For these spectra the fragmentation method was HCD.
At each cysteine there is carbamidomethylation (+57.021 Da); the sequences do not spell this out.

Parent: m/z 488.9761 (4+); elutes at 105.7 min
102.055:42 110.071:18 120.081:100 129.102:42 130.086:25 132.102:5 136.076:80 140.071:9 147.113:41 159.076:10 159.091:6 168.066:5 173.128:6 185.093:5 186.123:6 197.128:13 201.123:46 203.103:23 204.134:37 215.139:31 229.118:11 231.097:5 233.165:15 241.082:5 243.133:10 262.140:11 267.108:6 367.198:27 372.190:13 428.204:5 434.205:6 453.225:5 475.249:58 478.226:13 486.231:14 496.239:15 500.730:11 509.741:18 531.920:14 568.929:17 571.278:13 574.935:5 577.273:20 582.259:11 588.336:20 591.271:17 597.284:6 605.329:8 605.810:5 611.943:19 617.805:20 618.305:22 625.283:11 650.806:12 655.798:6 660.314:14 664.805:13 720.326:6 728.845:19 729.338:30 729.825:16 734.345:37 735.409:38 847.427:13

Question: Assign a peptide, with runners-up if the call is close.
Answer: TEEHHLRDYFEEYGK (prob. 99%)

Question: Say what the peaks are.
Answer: 120.081 imm F; 136.076 imm Y; 129.102 y_1-H2O; 102.055 imm E; 147.113 y_1; 204.134 y_2; 367.198 y_3; 130.086 y_1-NH3; 203.103 a_2; 728.845 y_11^2; 509.741 b_8^2; 110.071 imm H; 591.271 b_9^2; 496.239 y_4; 531.920 y_12^3; 486.231 y_11^3; 660.314 y_10^2; 478.226 y_4-H2O; 664.805 b_10^2; 500.730 b_8-H2O^2; 625.283 y_5; 186.123 y_2-H2O; 655.798 b_10-H2O^2; 720.326 b_11-H2O^2; 267.108 internal-EH; 231.097 b_2; 574.935 y_13^3

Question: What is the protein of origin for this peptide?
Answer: Heterogeneous nuclear ribonucleoproteins A2/B1 (HNRNPA2B1, P22626), residues 123 to 137.

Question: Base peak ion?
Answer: m/z 120.081 is imm F: the immonium ion of phenylalanine.

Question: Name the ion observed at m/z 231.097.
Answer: The m/z 231.097 peak is b_2, meaning the first 2 residues (TE), charge 1+.